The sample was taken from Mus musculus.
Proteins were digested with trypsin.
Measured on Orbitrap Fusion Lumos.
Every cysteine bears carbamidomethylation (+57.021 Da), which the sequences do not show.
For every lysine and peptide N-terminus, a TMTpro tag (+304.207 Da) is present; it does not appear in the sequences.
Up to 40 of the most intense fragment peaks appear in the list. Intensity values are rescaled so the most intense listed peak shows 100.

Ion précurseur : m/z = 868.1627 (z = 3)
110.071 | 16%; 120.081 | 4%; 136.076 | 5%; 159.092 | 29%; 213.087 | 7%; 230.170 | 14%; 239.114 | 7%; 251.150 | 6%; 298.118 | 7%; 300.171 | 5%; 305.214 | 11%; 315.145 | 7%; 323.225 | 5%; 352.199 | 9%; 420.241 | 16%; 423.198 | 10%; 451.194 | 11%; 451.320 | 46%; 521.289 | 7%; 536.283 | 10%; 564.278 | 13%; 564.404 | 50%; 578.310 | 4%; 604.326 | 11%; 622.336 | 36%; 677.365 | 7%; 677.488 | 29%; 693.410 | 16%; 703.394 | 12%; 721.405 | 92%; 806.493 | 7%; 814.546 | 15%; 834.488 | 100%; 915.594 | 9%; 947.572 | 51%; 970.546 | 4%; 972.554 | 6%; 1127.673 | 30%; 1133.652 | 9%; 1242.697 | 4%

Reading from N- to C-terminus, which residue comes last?
It is lysine (K).

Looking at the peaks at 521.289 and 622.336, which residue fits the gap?
Here the gap is 101.047, a match for threonine (T) with its residue mass of 101.048.

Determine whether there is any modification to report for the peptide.
Negative.

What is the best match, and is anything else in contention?
DTTVIIWQVDPDTHLLK
Confidence: 0.99
Could also be: none

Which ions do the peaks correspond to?
y1 451.320
y2 564.404
y3 677.488
y4 814.546
y5 915.594
y7 1127.673
y8 1242.697
b1 420.241
b2 521.289
b3 622.336
b4 721.405
b5 834.488
b6 947.572
b7 1133.652
b3-H2O 604.326
b4-H2O 703.394
a4 693.410
a5 806.493
internal DP 213.087
internal TH 239.114
internal HL 251.150
internal IW 300.171
internal WQ 315.145
internal THL 352.199
internal PDTH 451.194
internal PDTHL 564.278
internal PDTHLL 677.365
imm(H) 110.071
imm(W) 159.092
intact tag 305.214